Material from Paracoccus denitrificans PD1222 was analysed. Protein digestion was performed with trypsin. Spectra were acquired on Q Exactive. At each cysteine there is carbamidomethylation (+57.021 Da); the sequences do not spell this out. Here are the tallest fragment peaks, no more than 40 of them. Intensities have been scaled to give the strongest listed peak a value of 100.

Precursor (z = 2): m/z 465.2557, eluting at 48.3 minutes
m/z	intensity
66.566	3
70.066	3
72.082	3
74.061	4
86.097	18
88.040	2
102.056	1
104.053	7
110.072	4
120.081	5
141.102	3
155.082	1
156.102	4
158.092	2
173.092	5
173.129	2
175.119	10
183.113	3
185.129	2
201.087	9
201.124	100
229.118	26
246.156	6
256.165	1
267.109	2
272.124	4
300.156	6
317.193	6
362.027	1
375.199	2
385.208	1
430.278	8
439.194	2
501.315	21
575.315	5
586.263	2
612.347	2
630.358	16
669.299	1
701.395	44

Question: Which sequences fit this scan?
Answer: DIAEALAAR
Probability correct: 0.99

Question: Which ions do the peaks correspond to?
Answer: 175.12 -> y1, 246.16 -> y2, 317.19 -> y3, 430.28 -> y4, 501.32 -> y5, 630.36 -> y6, 701.40 -> y7, 229.12 -> b2, 300.16 -> b3, 158.09 -> y1-NH3, 612.35 -> y6-H2O, 88.04 -> a1, 201.12 -> a2, 173.09 -> int. AE-CO, 185.13 -> int. IA, 201.09 -> int. AE, 256.17 -> int. ALA, 272.12 -> int. AEA, 385.21 -> int. IAEA, 86.10 -> immonium L/I, 102.06 -> immonium E

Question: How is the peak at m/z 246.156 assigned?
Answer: Ion y2 is the peak at m/z 246.156: the last 2 residues (AR), charge 1+.

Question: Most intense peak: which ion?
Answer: mz=201.124; ion=a2; description=the first 2 residues (DI), charge 1+, minus CO

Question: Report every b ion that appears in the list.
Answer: b2 and b3.

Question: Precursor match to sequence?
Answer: Since the calculated m/z is 465.2562, the error works out to -1.0 ppm.